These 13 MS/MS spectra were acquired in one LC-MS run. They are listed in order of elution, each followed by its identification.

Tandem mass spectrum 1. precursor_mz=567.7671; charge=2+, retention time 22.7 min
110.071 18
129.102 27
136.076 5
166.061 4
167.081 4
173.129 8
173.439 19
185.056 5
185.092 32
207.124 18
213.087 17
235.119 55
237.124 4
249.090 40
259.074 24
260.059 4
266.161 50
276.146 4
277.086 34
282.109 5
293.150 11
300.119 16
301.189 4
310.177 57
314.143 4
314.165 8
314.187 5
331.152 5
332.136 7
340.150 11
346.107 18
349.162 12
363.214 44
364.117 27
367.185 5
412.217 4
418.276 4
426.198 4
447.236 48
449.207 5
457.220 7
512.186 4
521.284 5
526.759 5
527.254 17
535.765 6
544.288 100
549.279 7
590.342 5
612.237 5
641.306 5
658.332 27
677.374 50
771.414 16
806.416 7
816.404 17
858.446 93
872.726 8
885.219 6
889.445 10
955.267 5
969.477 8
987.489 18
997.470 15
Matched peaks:
310.177 y2
447.236 y3
544.288 y4
658.332 y5
771.414 y6
858.446 y7
987.489 y8
277.086 b2
364.117 b3
293.150 y2-17
641.306 y5-17
969.477 y8-18
213.087 b2-64
259.074 b2-18
300.119 b3-64
346.107 b3-18
249.090 a2
535.765 parent-64(2+)
207.124 int. PH-28
235.119 int. PH
266.161 int. HK
349.162 int. NPH
363.214 int. PHK
412.217 int. SINP
110.071 Imm-H
136.076 Imm-Y
Proposed sequence: M[+15.9949]ESINPHKY
P(correct): 99%

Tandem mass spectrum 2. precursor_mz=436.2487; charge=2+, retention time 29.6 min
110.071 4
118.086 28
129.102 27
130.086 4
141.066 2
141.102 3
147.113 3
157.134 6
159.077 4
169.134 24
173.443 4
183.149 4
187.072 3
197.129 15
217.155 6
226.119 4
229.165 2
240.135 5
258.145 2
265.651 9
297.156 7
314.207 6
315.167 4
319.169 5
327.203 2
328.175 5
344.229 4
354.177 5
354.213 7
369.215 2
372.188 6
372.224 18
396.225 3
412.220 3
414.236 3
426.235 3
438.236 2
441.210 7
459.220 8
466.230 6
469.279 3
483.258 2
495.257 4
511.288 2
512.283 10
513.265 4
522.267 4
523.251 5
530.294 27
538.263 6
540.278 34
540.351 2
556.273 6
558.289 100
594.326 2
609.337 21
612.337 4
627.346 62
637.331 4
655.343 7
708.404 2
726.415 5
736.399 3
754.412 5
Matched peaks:
118.086 y1
217.155 y2
314.207 y3
187.072 b2
315.167 b3
372.188 b4
459.220 b5
558.289 b6
655.343 b7
328.175 b7(2+)
754.412 b8
297.156 b3-18
354.177 b4-18
441.210 b5-18
540.278 b6-18
637.331 b7-18
319.169 b7-18(2+)
736.399 b8-18
159.077 a2
530.294 a6
627.346 a7
726.415 a8
169.134 int. VP-28
197.129 int. VP
240.135 int. EK-18
258.145 int. EK
372.224 int. KGSV
Proposed sequence: GEKGSVPVV
P(correct): 99%

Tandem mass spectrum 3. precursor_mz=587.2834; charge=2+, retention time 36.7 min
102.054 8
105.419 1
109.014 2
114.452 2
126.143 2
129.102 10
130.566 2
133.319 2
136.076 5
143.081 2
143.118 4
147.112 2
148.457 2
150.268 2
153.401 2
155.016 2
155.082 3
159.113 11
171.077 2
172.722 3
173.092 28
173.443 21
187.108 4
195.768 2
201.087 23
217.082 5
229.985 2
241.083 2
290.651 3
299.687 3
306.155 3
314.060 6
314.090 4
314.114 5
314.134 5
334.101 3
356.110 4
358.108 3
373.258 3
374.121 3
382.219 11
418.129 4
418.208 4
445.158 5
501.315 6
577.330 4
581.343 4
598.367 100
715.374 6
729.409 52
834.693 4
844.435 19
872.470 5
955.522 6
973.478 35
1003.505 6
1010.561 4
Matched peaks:
373.258 y3
501.315 y4
598.367 y5
299.687 y5(2+)
729.409 y6
844.435 y7
973.478 y8
201.087 b2
445.158 b4
581.343 y5-17
173.092 a2
356.110 int. EED-18
374.121 int. EED
382.219 int. PQR
102.054 Imm-E
Proposed sequence: AEEDMPQRVV
P(correct): 99%

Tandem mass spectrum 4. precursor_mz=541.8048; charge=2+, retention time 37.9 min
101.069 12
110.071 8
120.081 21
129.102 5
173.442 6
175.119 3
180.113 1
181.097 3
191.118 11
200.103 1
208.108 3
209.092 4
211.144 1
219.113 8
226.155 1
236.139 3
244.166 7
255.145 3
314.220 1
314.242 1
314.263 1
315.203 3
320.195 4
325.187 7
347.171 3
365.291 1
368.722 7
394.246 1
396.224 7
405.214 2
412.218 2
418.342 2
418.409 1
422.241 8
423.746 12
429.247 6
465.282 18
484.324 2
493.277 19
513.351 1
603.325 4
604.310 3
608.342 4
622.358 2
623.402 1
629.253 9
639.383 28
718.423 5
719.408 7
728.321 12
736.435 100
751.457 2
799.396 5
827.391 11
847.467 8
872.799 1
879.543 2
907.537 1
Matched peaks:
244.166 y2
315.203 y3
429.247 y4
639.383 y6
320.195 y6(2+)
736.435 y7
368.722 y7(2+)
219.113 b2
347.171 b3
129.102 y1-18
226.155 y2-18
412.218 y4-17
622.358 y6-17
719.408 y7-17
847.467 y8-17
191.118 a2
200.103 int. AQ
211.144 int. PL
325.187 int. PLN
396.224 int. PLNA
422.241 int. PPLN
493.277 int. PPLNA
120.081 Imm-F
Proposed sequence: FAQPPLNAPK
P(correct): 99%

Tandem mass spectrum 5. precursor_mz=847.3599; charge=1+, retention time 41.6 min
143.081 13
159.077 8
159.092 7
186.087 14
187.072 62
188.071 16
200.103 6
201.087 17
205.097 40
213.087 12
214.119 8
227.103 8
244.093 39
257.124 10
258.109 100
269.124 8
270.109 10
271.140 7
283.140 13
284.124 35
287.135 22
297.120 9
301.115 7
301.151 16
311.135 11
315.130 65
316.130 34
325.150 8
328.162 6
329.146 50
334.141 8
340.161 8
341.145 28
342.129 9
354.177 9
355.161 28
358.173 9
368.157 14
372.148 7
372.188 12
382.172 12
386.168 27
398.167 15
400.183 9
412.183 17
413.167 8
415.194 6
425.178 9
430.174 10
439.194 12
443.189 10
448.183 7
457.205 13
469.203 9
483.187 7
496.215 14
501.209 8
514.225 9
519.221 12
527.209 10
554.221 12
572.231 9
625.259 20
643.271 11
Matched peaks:
205.097 y1
334.141 y2
448.183 y4
519.221 y5
187.072 b2
258.109 b3
329.146 b4
400.183 b5
457.205 b6
514.225 b7
643.271 b8
316.130 y2-18
430.174 y4-18
501.209 y5-18
311.135 b4-18
382.172 b5-18
439.194 b6-18
496.215 b7-18
625.259 b8-18
159.077 a2
301.151 a4
372.188 a5
186.087 int. AGG
200.103 int. AAG
214.119 int. AAA
244.093 int. GGE
257.124 int. AAGG
271.140 int. AAAG
315.130 int. AGGE
159.092 Imm-W
Proposed sequence: GEAAAGGEW
P(correct): 99%

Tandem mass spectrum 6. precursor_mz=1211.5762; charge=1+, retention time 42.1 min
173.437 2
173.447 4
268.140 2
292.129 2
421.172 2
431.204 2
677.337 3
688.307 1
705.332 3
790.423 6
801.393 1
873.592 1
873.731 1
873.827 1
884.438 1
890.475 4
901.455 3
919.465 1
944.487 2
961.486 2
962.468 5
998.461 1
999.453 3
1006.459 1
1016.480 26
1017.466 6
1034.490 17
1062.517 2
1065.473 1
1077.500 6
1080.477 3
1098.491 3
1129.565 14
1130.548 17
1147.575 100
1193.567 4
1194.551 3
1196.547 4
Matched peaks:
421.172 b3
705.332 b5
1080.477 b8
890.475 y7-64
688.307 b5-17
801.393 b6-17
901.455 b7-64
1016.480 b8-64
677.337 a5
1147.575 parent-64
1193.567 parent-18
1194.551 parent-17
Proposed sequence: QEYQRLM[+15.9949]DI
P(correct): 90%

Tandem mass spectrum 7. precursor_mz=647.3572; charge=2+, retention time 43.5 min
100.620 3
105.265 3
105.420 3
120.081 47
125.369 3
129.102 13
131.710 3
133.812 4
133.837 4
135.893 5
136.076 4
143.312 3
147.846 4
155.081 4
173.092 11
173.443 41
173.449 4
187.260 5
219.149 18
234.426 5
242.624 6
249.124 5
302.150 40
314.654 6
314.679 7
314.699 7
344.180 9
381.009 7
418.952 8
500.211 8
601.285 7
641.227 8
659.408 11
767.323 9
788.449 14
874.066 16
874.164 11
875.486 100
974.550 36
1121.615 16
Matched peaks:
659.408 y6
788.449 y7
875.486 y8
974.550 y9
1121.615 y10
173.092 b2
129.102 y1-18
155.081 b2-18
302.150 b3-18
249.124 int. TF
120.081 Imm-F
Proposed sequence: ATFVSELEAAKK
P(correct): 90%

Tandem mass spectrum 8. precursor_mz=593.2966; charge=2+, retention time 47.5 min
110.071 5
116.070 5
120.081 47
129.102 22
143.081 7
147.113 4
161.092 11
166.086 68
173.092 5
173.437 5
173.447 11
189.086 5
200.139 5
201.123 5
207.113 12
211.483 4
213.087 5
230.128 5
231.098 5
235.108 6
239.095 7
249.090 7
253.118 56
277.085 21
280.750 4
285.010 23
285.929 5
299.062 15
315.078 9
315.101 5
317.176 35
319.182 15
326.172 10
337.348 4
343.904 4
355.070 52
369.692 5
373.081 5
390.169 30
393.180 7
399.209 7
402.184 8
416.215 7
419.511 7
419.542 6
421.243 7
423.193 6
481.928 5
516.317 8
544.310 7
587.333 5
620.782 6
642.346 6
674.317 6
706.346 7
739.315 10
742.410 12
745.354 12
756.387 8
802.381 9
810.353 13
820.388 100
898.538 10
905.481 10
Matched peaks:
166.086 y1
253.118 y2
277.085 b2
390.169 b3
706.346 b6
820.388 b7
235.108 y2-18
213.087 b2-64
326.172 b3-64
642.346 b6-64
756.387 b7-64
802.381 b7-18
402.184 b7-17(2+)
249.090 a2
161.092 int. ST-28
189.086 int. ST
201.123 int. IS
416.215 int. STNI
120.081 Imm-F
Proposed sequence: M[+15.9949]ELKSTNISF
P(correct): 99%

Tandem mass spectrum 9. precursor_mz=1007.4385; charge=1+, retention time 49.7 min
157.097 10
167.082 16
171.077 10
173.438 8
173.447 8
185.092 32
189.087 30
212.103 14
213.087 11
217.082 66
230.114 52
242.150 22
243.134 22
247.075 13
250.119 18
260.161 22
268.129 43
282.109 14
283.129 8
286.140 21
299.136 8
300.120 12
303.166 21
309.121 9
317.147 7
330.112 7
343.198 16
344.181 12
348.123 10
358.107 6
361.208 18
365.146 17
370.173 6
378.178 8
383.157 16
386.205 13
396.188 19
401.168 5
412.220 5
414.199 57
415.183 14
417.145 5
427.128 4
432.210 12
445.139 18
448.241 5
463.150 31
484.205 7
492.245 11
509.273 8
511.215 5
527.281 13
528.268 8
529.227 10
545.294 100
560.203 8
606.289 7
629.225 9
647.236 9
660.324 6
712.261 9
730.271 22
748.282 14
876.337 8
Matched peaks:
260.161 y2
361.208 y3
448.241 y4
545.294 y5
660.324 y6
217.082 b2
348.123 b3
463.150 b4
560.203 b5
647.236 b6
748.282 b7
876.337 b8
242.150 y2-18
343.198 y3-18
527.281 y5-18
528.268 y5-17
445.139 b4-18
629.225 b6-18
730.271 b7-18
189.087 a2
268.129 int. PST-18
282.109 int. DPS-18
286.140 int. PST
299.136 int. STQ-18
300.120 int. DPS
317.147 int. STQ
401.168 int. DPST
414.199 int. PSTQ
Proposed sequence: SEMDPSTQI
P(correct): 99%

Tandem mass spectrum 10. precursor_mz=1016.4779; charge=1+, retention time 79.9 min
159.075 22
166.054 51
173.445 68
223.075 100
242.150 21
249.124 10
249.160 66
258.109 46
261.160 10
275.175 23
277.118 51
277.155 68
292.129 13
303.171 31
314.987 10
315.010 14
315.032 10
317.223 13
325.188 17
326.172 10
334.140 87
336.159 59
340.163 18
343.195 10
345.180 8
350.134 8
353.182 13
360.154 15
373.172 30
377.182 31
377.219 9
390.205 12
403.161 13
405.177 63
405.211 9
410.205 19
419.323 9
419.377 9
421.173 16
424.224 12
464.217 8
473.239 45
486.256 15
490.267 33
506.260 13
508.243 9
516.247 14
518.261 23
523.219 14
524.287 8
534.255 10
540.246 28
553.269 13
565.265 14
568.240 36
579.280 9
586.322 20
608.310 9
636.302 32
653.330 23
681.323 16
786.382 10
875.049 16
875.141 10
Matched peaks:
166.054 y1
223.075 y2
336.159 y3
464.217 y5
277.155 b2
424.224 b3
553.269 b4
681.323 b6
159.075 y2-64
343.195 y4-64
249.160 a2
653.330 a6
242.150 int. GAL
258.109 int. EGA
334.140 int. FEG
390.205 int. IFE
405.177 int. FEGA
Proposed sequence: YIFEGALGM[+15.9949]
P(correct): 99%

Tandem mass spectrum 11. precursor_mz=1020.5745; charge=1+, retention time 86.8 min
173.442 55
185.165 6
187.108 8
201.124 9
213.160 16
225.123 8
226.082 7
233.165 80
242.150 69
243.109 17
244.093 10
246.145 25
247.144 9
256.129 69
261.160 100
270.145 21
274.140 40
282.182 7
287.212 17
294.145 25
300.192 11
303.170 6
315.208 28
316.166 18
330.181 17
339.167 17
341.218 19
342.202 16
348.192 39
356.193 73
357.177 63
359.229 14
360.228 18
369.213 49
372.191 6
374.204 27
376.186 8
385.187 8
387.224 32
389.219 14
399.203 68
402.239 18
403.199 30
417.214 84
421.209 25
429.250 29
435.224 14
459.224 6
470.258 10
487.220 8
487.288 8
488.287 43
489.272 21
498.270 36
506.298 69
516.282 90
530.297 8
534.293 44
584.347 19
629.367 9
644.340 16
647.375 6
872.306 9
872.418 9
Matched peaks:
246.145 y2
374.204 y3
487.288 y4
261.160 b2
348.192 b3
435.224 b4
534.293 b5
647.375 b6
356.193 y3-18
470.258 y4-17
417.214 b4-18
516.282 b5-18
629.367 b6-18
233.165 a2
506.298 a5
256.129 int. SSV-18
274.140 int. SSV
282.182 int. SVI-18
300.192 int. SVI
341.218 int. VIQ
387.224 int. LSSV
Proposed sequence: FLSSVIQNL
P(correct): 99%

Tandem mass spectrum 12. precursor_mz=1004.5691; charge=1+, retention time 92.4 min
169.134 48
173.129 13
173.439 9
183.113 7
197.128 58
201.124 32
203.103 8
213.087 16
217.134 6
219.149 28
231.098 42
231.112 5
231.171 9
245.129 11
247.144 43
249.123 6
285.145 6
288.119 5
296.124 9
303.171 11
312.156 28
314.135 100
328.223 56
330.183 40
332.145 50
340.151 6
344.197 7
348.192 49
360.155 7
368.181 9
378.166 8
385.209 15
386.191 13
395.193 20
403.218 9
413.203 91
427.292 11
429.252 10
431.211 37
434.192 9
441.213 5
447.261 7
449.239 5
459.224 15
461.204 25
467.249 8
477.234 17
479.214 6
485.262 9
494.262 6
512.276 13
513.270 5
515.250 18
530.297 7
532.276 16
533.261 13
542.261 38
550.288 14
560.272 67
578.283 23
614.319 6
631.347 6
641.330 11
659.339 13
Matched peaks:
231.171 y2
328.223 y3
427.292 y4
231.098 b2
332.145 b3
431.211 b4
578.283 b5
413.203 b4-18
560.272 b5-18
659.339 b6-18
203.103 a2
403.218 a4
550.288 a5
330.183 int. TVF-18
344.197 int. FVP
348.192 int. TVF
447.261 int. TVFV
477.234 int. ETVF
Proposed sequence: TETVFVPVI
P(correct): 99%

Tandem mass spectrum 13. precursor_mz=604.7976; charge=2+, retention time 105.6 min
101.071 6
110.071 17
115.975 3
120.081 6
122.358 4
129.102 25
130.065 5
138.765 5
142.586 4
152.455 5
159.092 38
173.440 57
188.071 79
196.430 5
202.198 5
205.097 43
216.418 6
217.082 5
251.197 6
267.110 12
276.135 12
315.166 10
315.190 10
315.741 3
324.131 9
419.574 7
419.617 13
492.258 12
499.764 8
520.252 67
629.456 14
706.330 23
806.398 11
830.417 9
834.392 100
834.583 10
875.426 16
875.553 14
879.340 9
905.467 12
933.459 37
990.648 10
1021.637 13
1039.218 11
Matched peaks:
205.097 y1
276.135 y2
267.110 b2
324.131 b3
520.252 b5
706.330 b6
834.392 b7
933.459 b8
492.258 a5
806.398 a7
905.467 a8
101.071 Imm-Q
110.071 Imm-H
159.092 Imm-W
Proposed sequence: HEGPVWQVAW
P(correct): 99%

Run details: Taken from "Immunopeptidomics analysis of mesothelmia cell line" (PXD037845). The sample was taken from Homo sapiens. A protease was not used on the sample before the peptides were measured. The peptides were measured on Orbitrap Fusion.